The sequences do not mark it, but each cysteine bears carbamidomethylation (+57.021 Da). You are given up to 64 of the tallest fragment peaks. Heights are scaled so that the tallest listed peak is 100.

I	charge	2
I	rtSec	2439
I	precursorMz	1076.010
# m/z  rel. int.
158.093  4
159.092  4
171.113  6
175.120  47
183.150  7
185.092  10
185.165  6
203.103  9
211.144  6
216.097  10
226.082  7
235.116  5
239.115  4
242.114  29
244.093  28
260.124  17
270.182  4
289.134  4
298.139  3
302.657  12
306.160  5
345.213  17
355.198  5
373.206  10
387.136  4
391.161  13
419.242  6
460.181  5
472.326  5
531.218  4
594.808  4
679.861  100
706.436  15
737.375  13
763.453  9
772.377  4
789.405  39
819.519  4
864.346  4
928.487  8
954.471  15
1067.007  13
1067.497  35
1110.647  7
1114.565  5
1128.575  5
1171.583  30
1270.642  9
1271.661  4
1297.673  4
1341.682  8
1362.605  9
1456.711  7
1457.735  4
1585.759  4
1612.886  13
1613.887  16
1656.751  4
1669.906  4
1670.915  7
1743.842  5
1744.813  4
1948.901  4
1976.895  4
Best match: NEFSAEDAVGWRPSWLMR (0.99)
Mods: none
Theoretical neutral mass: 2150.0004 Da
Cleavages seen: 10 of 17
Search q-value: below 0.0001
Protein match: GCS light chain (EmuJ_000887650, A0A068YG87)
Residues: 236-253
Taxon: Echinococcus multilocularis
Measured neutral mass: 2150.005 Da
Residues the ladder does not order: N1-E2, S4-E6, G10-R12, P13-W15
Peak assignments:
679.86: y11²⁺
175.12: y1
789.41: y6
1067.50: p-NH3²⁺
1171.58: y9-NH3
244.09: b2
954.47: y16²⁺
391.16: b3
1067.01: p-H2O²⁺
737.38: y12²⁺
216.10: a2
185.09: internal-PS
1270.64: y10-NH3
1362.61: b12
928.49: y7-NH3
1341.68: y11-NH3
1456.71: y12-NH3
226.08: b2-H2O
171.11: internal-AV
419.24: y3
1743.84: y15-NH3
306.16: y2
460.18: b4-H2O
1114.57: y8-NH3
158.09: y1-NH3
289.13: y2-NH3
594.81: y9²⁺
1976.90: b17
864.35: b8
1585.76: y13-NH3
531.22: b5-H2O
772.38: y6-NH3
1948.90: a17
159.09: Imm-W

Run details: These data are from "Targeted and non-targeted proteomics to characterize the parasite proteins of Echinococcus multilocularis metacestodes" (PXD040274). The origin of the sample is Echinococcus multilocularis. Recorded for this sample: material: metacestode vesicle tissue; method: nanoLC C18, Q Exactive, data-dependent label-free. Proteolysis: trypsin. The fragmentation method was HCD.